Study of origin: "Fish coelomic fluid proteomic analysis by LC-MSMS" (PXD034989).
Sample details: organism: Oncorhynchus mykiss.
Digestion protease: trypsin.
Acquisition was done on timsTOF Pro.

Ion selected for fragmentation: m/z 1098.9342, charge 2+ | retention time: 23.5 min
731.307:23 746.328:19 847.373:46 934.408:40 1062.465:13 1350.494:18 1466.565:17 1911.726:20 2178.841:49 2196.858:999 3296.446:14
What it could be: {"DGLC(cam)ADVDEC(cam)QSPDTC(cam)GAAR": "highly likely"}
PTMs: carbamidomethylation on C4, carbamidomethylation on C10 and carbamidomethylation on C16 | Explained intensity: 94% | Precursor neutral mass: 2195.854 Da
Matched peaks: 847.373 y8; 934.408 y9; 1062.465 y10; 1466.565 y13; 1911.726 y17; 731.307 b7; 1350.494 b12; 2196.858 parent